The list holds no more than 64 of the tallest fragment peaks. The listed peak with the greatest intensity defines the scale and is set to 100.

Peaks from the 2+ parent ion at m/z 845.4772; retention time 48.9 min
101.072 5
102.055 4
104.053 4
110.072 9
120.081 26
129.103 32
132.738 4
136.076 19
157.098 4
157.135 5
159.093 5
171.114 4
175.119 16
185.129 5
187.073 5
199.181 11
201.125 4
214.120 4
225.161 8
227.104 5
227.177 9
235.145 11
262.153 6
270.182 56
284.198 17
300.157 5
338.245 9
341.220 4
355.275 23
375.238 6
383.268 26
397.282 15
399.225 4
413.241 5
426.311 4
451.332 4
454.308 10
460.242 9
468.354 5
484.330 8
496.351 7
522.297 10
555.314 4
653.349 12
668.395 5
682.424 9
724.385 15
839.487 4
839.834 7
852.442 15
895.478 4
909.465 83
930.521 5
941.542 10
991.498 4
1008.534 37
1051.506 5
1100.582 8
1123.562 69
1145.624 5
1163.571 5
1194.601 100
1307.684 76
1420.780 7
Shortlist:
  VGLILADVGQAMFLSR (0.99)
Modified residues: none | Elemental formula: C76H128N20O21S | Theoretical neutral mass: 1688.9284 Da | Mass error: +6.8 ppm | Matched intensity: 77% | Bonds covered: 13 of 15 | Source protein: Phosphoenolpyruvate synthase (DVU_1833, Q72B07) | Residues: 592-607 | Species: Nitratidesulfovibrio vulgaris | Measured neutral mass: 1688.940 Da
Matched peaks:
  1194.601 y11
  909.465 y8
  1307.684 y12
  1123.562 y10
  270.182 b3
  1008.534 y9
  129.103 a2
  120.081 immonium F
  383.268 b4
  284.198 internal-GLI
  175.119 y1
  852.442 y7
  724.385 y6
  397.282 internal-GLIL
  653.349 y5
  199.181 internal-LI-CO
  227.177 internal-LI
  682.424 b7
  1420.780 y13
  496.351 b5
  262.153 y2
  375.238 y3
  468.354 a5
  300.157 internal-LAD
  157.135 internal-LA-CO
  101.072 immonium Q
  185.129 internal-LA
  187.073 internal-AD
  413.241 internal-ILAD
  157.098 b2
  171.114 internal-GL
  201.125 internal-LS
  104.053 immonium M
  399.225 internal-LADV
  991.498 y9-NH3

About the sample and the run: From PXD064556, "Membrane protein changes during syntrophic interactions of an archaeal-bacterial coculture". The study covers Nitratidesulfovibrio vulgaris str. Hildenborough and Methanococcus maripaludis S2. The study examines how membrane proteins change when the methanogenic archaeon Methanococcus maripaludis grows in syntrophic coculture with the bacterium Desulfovibrio vulgaris. Monocultures of each partner and cocultures were grown anaerobically in CCMA medium to stationary phase, in 5 biological replicates each, and analysed by label-free proteomics. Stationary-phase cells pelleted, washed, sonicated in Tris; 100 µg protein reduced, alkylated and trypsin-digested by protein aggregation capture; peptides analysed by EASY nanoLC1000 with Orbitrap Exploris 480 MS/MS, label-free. Experimental condition: material: whole cells; medium: CCMA medium, anaerobic, 37 °C; time: stationary phase. Digest: trypsin. Instrument: Orbitrap Exploris 480, HCD.